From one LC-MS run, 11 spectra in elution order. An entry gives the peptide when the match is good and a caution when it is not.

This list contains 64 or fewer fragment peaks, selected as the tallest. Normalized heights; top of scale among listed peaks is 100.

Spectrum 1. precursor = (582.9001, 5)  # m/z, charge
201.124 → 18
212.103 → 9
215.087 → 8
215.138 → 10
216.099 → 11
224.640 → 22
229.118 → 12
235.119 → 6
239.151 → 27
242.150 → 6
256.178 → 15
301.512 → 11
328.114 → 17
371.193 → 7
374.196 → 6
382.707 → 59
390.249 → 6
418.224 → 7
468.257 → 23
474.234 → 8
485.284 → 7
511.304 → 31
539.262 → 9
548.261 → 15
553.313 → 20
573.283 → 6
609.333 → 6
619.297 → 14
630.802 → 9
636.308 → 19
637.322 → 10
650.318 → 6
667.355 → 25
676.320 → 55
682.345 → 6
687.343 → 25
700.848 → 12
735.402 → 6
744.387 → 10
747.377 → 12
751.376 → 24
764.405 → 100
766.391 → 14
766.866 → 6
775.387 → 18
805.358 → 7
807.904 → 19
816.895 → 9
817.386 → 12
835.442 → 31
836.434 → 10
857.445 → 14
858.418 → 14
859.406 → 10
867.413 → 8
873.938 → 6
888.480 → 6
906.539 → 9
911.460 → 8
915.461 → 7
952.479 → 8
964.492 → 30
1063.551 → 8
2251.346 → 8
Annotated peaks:
m/z 390.249: y3 +SRK
m/z 553.313: y4 +Y
m/z 667.355: y5 +N
m/z 764.405: y6 +P
m/z 382.707: y6^2+
m/z 835.442: y7 +A
m/z 418.224: y7^2+
m/z 964.492: y8 +E
m/z 1063.551: y9 +V
m/z 215.138: b2 +IT
m/z 687.343: b13^2+
m/z 807.904: b15^2+ +IQ
m/z 650.318: y5-NH3
m/z 747.377: y6-NH3
m/z 374.196: y6-NH3^2+
m/z 474.234: y8-NH3^2+
m/z 915.461: b17-NH3^2+
m/z 216.099: int. SAG
m/z 242.150: int. AGL
Suggested sequence: ITSAGLKESHPHDIQMTVEAPNYSRK selected as M+1
Certainty: 0.90
Alternatives: n/a
PTMs: none
Protein's organism: Streptomyces peucetius

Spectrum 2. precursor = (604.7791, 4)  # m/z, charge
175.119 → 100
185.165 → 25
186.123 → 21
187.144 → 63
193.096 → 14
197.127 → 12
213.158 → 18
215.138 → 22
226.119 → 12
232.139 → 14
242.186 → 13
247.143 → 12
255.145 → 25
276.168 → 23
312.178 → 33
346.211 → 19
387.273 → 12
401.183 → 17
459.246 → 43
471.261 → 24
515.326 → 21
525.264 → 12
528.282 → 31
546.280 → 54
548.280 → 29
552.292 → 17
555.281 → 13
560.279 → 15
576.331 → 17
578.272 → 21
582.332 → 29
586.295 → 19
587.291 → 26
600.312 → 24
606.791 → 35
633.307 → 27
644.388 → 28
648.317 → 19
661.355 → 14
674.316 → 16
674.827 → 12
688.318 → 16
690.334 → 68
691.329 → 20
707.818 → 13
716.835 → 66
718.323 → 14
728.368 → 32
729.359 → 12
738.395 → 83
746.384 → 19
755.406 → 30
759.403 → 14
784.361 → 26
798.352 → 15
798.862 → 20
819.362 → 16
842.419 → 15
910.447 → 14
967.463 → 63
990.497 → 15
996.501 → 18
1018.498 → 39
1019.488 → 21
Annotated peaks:
m/z 175.119: y1 +R
m/z 312.178: y2 +H
m/z 459.246: y3 +F
m/z 546.280: y4 +S
m/z 633.307: y5 +S
m/z 690.334: y6 +G
m/z 819.362: y7 +E
m/z 718.323: y19^3+
m/z 1018.498: b9
m/z 578.272: b10^2+ +H
m/z 606.791: b11^2+ +G
m/z 688.318: b12^2+ +Y
m/z 716.835: b13^2+ +G
m/z 798.352: b14^2+ +Y
m/z 401.183: y7-H2O^2+
m/z 707.818: b13-H2O^2+
m/z 990.497: a9
Suggested sequence: NFRELATGEHGYGYEGSSFHR selected as M+2
Certainty: 0.99
Alternatives: n/a
PTMs: none

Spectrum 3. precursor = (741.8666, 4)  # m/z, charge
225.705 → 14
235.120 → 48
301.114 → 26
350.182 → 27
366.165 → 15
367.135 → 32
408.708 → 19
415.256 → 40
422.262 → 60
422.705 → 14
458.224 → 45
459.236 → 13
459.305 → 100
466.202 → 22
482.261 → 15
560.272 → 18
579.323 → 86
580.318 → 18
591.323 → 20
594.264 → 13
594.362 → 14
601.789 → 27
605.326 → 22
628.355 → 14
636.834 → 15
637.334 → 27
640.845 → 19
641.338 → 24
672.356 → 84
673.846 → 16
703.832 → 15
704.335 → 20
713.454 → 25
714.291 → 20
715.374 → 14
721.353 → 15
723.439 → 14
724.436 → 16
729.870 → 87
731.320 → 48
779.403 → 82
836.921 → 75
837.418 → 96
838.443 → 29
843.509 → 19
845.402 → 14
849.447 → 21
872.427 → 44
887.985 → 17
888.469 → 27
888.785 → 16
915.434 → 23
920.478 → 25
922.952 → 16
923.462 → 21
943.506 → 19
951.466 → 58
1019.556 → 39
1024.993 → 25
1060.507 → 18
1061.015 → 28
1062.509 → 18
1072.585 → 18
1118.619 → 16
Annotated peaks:
m/z 459.305: y4
m/z 843.509: y7 +IRD
m/z 422.262: y7^2+
m/z 579.323: y10^2+ +AQD
m/z 636.834: y11^2+ +D
m/z 672.356: y12^2+ +A
m/z 729.870: y13^2+ +D
m/z 779.403: y14^2+ +V
m/z 836.921: y15^2+ +D
m/z 872.427: y16^2+ +A
m/z 922.952: y17^2+ +T
m/z 951.466: y18^2+ +G
m/z 1024.993: y19^2+ +F
m/z 1060.507: y20^2+ +A
m/z 301.114: b3 +NGE
m/z 594.264: b6 +GVH
m/z 731.320: b7 +H
m/z 366.165: b7^2+
m/z 422.705: b8^2+ +I
m/z 915.434: b9 +A
m/z 458.224: b9^2+
m/z 1062.509: b10 +F
m/z 560.272: b11^2+ +G
m/z 703.832: b14^2+ +TAD
m/z 721.353: y13-NH3^2+
m/z 714.291: b7-NH3
m/z 601.789: b12-H2O^2+
m/z 637.334: y11^2+ iso1
m/z 704.335: b14^2+ iso1
m/z 837.418: y15^2+ iso1
m/z 1061.015: y20^2+ iso1
Suggested sequence: NGEGVHHIAFGTADVDADAQDIRDKGVR selected as M+1
Certainty: 0.99
Alternatives: n/a
PTMs: none
Protein's organism: Streptomyces peucetius

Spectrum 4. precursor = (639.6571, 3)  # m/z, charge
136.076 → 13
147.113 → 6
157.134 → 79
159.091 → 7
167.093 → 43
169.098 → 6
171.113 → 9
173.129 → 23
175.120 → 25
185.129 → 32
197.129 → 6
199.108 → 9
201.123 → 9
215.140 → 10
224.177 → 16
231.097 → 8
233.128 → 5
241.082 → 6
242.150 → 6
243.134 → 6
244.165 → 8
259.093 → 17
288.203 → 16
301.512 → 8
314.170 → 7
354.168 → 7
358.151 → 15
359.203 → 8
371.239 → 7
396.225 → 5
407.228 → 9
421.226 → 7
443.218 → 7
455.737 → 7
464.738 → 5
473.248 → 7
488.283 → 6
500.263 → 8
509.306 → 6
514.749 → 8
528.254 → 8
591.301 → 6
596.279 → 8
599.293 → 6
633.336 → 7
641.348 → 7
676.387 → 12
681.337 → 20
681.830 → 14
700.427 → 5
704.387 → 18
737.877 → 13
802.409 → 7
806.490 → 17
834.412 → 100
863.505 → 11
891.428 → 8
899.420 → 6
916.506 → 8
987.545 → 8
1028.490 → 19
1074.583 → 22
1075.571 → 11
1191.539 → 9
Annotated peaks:
m/z 175.120: y1 +R
m/z 359.203: y3 +PS
m/z 473.248: y4 +N
m/z 834.412: y7 +PTY
m/z 1028.490: y8 +H(cam)
m/z 514.749: y8^2+
m/z 1191.539: y9 +Y
m/z 596.279: y9^2+
m/z 681.337: y11^2+ +GL
m/z 737.877: y12^2+ +I
m/z 802.409: y13^2+ +E
m/z 185.129: b2 +AI
m/z 314.170: b3 +E
m/z 443.218: b4 +E
m/z 157.134: a2
m/z 171.113: int. IG
m/z 199.108: int. PT
m/z 215.140: int. IE-CO
m/z 231.097: int. EE-CO
m/z 241.082: int. EE-H2O
m/z 243.134: int. IE
m/z 259.093: int. EE
m/z 358.151: int. YH(cam)
m/z 528.254: int. GLYH(cam)
m/z 136.076: imm Y
Suggested sequence: AIEEIGLYH(cam)PTYNPSR
Certainty: 0.75
Alternatives: n/a

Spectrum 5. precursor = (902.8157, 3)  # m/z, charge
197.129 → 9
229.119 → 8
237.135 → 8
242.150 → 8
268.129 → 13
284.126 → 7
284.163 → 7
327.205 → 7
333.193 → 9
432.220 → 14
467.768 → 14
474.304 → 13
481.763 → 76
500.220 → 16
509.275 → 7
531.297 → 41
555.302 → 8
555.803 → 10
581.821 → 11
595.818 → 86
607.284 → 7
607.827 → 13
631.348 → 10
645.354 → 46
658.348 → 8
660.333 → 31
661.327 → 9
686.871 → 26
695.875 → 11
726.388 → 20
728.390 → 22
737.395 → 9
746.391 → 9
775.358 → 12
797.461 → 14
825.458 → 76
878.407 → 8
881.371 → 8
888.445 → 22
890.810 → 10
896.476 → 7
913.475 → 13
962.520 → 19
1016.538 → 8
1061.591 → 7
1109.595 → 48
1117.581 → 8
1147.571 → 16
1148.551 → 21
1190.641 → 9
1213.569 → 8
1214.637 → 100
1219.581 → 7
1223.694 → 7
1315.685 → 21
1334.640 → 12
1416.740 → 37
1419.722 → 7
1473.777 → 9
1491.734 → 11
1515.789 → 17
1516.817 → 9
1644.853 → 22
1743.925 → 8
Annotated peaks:
m/z 432.220: y3 +QER
m/z 660.333: y5 +VE
m/z 775.358: y6 +D
m/z 888.445: y7 +L
m/z 1016.538: y8 +K
m/z 1117.581: y9 +T
m/z 1214.637: y10 +P
m/z 607.827: y10^2+
m/z 1315.685: y11 +T
m/z 658.348: y11^2+
m/z 1416.740: y12 +T
m/z 1515.789: y13 +V
m/z 1644.853: y14 +E
m/z 1743.925: y15 +V
m/z 500.220: b6
m/z 726.388: b8 +LI
m/z 825.458: b9 +V
m/z 962.520: b10 +H
m/z 481.763: b10^2+
m/z 1061.591: b11 +V
m/z 531.297: b11^2+
m/z 1190.641: b12 +E
m/z 595.818: b12^2+
m/z 645.354: b13^2+ +V
m/z 695.875: b14^2+ +T
m/z 746.391: b15^2+ +T
m/z 686.871: b14-H2O^2+
m/z 1473.777: b15-H2O
m/z 737.395: b15-H2O^2+
m/z 797.461: a9
m/z 896.476: p-H2O^3+
m/z 229.119: int. DL
m/z 237.135: int. VH
m/z 327.205: int. PTK
Suggested sequence: GGGRGDLIVHVEVTTPTKLDVEQER selected as M+1
Certainty: 0.99
Alternatives: n/a
PTMs: none
Protein's organism: Streptomyces peucetius

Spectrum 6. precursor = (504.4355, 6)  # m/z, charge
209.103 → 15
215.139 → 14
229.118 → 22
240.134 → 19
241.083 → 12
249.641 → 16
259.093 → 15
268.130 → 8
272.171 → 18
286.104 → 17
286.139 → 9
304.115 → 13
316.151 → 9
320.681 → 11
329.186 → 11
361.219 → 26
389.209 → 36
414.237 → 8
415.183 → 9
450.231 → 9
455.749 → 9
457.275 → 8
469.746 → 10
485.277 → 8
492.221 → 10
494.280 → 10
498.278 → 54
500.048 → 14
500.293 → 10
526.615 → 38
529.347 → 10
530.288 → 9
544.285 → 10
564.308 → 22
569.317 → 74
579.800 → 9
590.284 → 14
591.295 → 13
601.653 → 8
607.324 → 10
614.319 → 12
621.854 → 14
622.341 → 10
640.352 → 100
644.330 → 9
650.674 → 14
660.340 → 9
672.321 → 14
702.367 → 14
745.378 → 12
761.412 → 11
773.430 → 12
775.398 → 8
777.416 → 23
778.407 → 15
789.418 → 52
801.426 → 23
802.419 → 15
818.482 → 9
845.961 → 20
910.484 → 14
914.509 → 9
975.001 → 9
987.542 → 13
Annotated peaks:
m/z 361.219: y3 +SVR
m/z 498.278: y4 +H
m/z 249.641: y4^2+
m/z 569.317: y5 +A
m/z 640.352: y6 +A
m/z 320.681: y6^2+
m/z 777.416: y7 +H
m/z 389.209: y7^2+
m/z 987.542: y9 +PL
m/z 494.280: y9^2+
m/z 621.854: y11^2+ +RV
m/z 789.418: y14^2+ +GYD
m/z 526.615: y14^3+
m/z 845.961: y15^2+ +L
m/z 564.308: y15^3+
m/z 910.484: y16^2+ +E
m/z 607.324: y16^3+
m/z 975.001: y17^2+ +E
m/z 702.367: y19^3+ +GV
m/z 745.378: y20^3+ +E
m/z 622.341: y6-H2O
m/z 485.277: y9-H2O^2+
m/z 209.103: int. HA
m/z 215.139: int. LT
m/z 229.118: int. DI
m/z 241.083: int. EE-H2O
m/z 259.093: int. EE
m/z 268.130: int. EGV-H2O
m/z 286.104: int. TSD-H2O
m/z 286.139: int. EGV
m/z 304.115: int. TSD
m/z 316.151: int. SDI
m/z 414.237: int. KEGV
m/z 415.183: int. EGVE
m/z 492.221: int. GYDR
Suggested sequence: GLTSDIAKEGVEELGYDRVPLHAAHSVR selected as M+2
Certainty: 0.90
Alternatives: n/a
PTMs: none

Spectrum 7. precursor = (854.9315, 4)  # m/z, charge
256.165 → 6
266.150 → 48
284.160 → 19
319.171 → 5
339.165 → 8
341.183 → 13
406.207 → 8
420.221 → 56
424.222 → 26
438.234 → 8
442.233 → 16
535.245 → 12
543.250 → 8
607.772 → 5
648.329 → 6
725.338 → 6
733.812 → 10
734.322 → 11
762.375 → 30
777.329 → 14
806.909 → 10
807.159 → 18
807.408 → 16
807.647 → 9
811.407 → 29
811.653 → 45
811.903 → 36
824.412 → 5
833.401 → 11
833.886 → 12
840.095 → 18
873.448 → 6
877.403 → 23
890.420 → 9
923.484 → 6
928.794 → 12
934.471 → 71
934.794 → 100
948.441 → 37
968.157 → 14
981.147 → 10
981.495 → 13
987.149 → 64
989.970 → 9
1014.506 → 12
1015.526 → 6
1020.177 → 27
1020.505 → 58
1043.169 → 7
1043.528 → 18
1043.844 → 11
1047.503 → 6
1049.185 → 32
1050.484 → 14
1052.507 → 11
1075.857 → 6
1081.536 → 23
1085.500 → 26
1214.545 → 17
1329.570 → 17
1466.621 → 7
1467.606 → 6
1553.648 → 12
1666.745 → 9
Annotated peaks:
m/z 319.171: y3 +SGR
m/z 420.221: y4 +T
m/z 535.245: y5 +D
m/z 648.329: y6 +L
m/z 762.375: y7 +N
m/z 877.403: y8 +D
m/z 948.441: y9 +A
m/z 1085.500: y10 +H
m/z 543.250: y10^2+
m/z 1214.545: y11 +E
m/z 607.772: y11^2+
m/z 1329.570: y12 +D
m/z 1466.621: y13 +H
m/z 733.812: y13^2+
m/z 1553.648: y14 +S
m/z 777.329: y14^2+
m/z 1666.745: y15 +L
m/z 833.886: y15^2+
m/z 890.420: y16^2+ +L
m/z 840.095: y23^3+
m/z 934.471: y26^3+ +PAD
m/z 968.157: y27^3+ +T
m/z 987.149: y28^3+ +G
m/z 1020.177: y29^3+ +V
m/z 1049.185: y30^3+ +S
m/z 1081.536: y31^3+ +P
m/z 811.407: y31^4+
m/z 339.165: b4-H2O
m/z 438.234: b5-H2O
m/z 266.150: int. PSV-H2O
m/z 284.160: int. PSV
m/z 341.183: int. PSVG
m/z 811.653: y31^4+ iso1
m/z 811.903: y31^4+ iso2
m/z 1020.505: y29^3+ iso1
Suggested sequence: TAPSVGTPADLGRVDVVLLSHDEHADNLDTSGR selected as M+2
Certainty: 0.99
Alternatives: n/a
PTMs: none

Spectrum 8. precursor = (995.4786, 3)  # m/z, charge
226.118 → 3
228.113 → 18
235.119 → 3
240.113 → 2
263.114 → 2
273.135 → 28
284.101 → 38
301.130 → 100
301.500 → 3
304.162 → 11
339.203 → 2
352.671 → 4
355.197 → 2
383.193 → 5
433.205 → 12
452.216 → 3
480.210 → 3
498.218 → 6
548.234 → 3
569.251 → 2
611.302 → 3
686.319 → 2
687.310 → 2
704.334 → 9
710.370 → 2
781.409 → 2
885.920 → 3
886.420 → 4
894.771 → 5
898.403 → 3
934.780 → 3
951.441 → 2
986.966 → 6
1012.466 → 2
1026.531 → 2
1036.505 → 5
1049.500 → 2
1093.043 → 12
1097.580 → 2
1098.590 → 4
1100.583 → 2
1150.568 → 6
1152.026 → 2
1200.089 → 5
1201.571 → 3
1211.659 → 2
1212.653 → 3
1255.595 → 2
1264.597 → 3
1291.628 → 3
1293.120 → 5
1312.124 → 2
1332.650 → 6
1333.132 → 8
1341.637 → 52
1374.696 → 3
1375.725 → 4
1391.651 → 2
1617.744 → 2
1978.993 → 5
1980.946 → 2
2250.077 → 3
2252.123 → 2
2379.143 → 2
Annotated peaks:
m/z 304.162: y2 +ER
m/z 433.205: y3 +E
m/z 548.234: y4 +D
m/z 704.334: y5 +R
m/z 352.671: y5^2+
m/z 1391.651: y12
m/z 885.920: y15^2+ +HLE
m/z 951.441: y16^2+ +M
m/z 986.966: y17^2+ +A
m/z 1036.505: y18^2+ +V
m/z 1093.043: y19^2+ +L
m/z 1200.089: y21^2+ +VD
m/z 1264.597: y22^2+ +E
m/z 1293.120: y23^2+ +G
m/z 1341.637: y24^2+ +P
m/z 894.771: y24^3+
m/z 301.130: b2 +YH
m/z 686.319: y5-H2O
m/z 687.310: y5-NH3
m/z 1012.466: y8-NH3
m/z 1255.595: y22-H2O^2+
m/z 1332.650: y24-H2O^2+
m/z 1333.132: y24-NH3^2+
m/z 273.135: a2
m/z 235.119: int. HP
m/z 383.193: int. PGEV
m/z 498.218: int. PGEVD
m/z 611.302: int. PGEVDL
m/z 886.420: y15^2+ iso1
Suggested sequence: YHPGEVDLVAMHLEASGFPIDRDEER selected as M+2
Certainty: 0.99
Alternatives: n/a
PTMs: none

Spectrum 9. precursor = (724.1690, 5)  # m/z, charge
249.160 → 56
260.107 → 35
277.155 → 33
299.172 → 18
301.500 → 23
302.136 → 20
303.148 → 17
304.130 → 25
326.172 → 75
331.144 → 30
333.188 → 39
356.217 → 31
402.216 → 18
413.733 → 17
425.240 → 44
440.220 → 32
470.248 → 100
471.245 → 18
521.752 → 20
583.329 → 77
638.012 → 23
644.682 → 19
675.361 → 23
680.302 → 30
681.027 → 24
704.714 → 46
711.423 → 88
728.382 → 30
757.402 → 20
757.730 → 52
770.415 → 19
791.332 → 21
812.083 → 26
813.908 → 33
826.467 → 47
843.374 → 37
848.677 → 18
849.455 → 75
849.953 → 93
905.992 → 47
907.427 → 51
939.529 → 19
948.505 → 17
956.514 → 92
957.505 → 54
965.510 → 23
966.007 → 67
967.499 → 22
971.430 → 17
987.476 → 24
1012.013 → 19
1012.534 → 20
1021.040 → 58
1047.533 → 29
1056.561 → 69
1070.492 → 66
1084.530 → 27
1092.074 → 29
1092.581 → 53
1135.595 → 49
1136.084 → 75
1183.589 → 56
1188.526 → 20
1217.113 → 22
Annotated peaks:
m/z 333.188: y3 +TGR
m/z 470.248: y4 +H
m/z 583.329: y5 +L
m/z 711.423: y6 +K
m/z 356.217: y6^2+
m/z 826.467: y7 +D
m/z 413.733: y7^2+
m/z 939.529: y8 +L
m/z 770.415: y13^2+
m/z 849.455: y15^2+ +GT
m/z 905.992: y16^2+ +L
m/z 956.514: y17^2+ +T
m/z 638.012: y17^3+
m/z 1021.040: y18^2+ +E
m/z 681.027: y18^3+
m/z 1056.561: y19^2+ +A
m/z 704.714: y19^3+
m/z 1092.074: y20^2+ +A
m/z 728.382: y20^3+
m/z 1135.595: y21^2+ +S
m/z 757.402: y21^3+
m/z 1217.113: y22^2+ +Y
m/z 907.427: b9
m/z 1070.492: b10 +Y
m/z 1183.589: b11 +L
m/z 1012.013: y18-H2O^2+
m/z 1012.534: y18-NH3^2+
m/z 1047.533: y19-H2O^2+
m/z 249.160: int. LY-CO
m/z 277.155: int. LY
m/z 302.136: int. AET
m/z 440.220: int. YLY
m/z 471.245: int. DELL
m/z 757.730: y21^3+ iso1
m/z 849.953: y15^2+ iso1
m/z 1092.581: y20^2+ iso1
Suggested sequence: VQDEAGHGLYLYSAAETLGTSRDELLDKLHTGR selected as M+1
Certainty: 0.99
Alternatives: n/a
PTMs: none

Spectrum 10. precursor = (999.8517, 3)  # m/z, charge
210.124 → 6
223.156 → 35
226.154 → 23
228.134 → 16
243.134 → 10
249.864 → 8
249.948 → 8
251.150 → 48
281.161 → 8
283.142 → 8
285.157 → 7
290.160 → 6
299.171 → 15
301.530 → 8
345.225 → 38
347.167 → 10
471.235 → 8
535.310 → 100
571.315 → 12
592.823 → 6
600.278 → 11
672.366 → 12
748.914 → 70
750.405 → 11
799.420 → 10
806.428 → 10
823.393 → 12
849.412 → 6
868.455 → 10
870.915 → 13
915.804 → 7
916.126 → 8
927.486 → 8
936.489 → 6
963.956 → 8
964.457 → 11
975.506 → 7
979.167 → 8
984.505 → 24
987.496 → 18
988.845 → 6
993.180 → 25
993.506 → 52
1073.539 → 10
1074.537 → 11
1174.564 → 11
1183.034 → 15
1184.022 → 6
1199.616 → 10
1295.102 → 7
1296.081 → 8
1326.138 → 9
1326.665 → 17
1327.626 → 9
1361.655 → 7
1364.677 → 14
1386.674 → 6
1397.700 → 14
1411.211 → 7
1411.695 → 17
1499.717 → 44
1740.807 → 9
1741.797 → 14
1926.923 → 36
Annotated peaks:
m/z 345.225: y3 +AVR
m/z 571.315: y5 +PE
m/z 672.366: y6 +T
m/z 535.310: y10^2+
m/z 592.823: y11^2+ +D
m/z 748.914: y15^2+
m/z 806.428: y16^2+ +D
m/z 927.486: y18^2+ +IE
m/z 915.804: y26^3+
m/z 251.150: b2 +HL
m/z 471.235: b4 +GY
m/z 600.278: b5 +E
m/z 1499.717: b13
m/z 1926.923: b18
m/z 963.956: b18^2+
m/z 1326.138: b25^2+
m/z 1411.211: b27^2+ +AV
m/z 868.455: y8-NH3
m/z 1364.677: y26-NH3^2+
m/z 290.160: b3-H2O
m/z 223.156: a2
m/z 993.180: p-H2O^3+
m/z 993.506: p-NH3^3+
m/z 243.134: int. IE
m/z 964.457: b18^2+ iso1
Suggested sequence: HLGYESEAVRIEDAVAADLAGRTPEAVR selected as M+2
Certainty: 0.99
Alternatives: n/a
PTMs: none

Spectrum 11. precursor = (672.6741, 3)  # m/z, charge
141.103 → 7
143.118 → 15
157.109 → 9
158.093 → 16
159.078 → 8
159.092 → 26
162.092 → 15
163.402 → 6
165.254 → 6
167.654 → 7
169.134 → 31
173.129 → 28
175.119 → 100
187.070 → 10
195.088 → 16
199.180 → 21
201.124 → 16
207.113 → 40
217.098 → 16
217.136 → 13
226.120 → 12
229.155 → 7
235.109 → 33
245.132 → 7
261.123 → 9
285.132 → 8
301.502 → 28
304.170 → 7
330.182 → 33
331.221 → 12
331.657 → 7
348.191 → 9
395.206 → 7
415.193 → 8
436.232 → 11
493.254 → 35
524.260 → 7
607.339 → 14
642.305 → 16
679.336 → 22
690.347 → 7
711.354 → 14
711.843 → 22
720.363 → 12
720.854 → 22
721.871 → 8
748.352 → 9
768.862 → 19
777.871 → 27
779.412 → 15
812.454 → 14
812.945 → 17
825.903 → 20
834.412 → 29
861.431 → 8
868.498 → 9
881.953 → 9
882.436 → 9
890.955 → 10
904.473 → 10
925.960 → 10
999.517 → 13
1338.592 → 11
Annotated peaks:
m/z 175.119: y1 +R
m/z 331.221: y2 +R
m/z 607.339: y4 +FE
m/z 304.170: y4^2+
m/z 720.363: y11^2+
m/z 777.871: y12^2+ +D
m/z 834.412: y13^2+ +L
m/z 890.955: y14^2+ +L
m/z 235.109: b2 +FS
m/z 348.191: b3 +L
m/z 157.109: y1-H2O
m/z 158.093: y1-NH3
m/z 861.431: y6-NH3
m/z 711.354: y11-H2O^2+
m/z 711.843: y11-NH3^2+
m/z 768.862: y12-H2O^2+
m/z 825.903: y13-NH3^2+
m/z 881.953: y14-H2O^2+
m/z 882.436: y14-NH3^2+
m/z 925.960: y15-NH3^2+
m/z 217.098: b2-H2O
m/z 330.182: b3-H2O
m/z 207.113: a2
m/z 173.129: int. SL-CO
m/z 201.124: int. SL
Suggested sequence: FSLLDSMTEIRDFERR selected as M+1
Certainty: 0.90
Alternatives: n/a
PTMs: none
Protein's organism: Streptomyces peucetius

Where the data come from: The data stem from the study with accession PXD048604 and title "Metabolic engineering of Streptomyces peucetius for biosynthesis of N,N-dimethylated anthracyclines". Taxon: Streptomyces peucetius subsp. caesius. Digestion: trypsin. Recorded with HCD fragmentation (instrument: Q Exactive HF).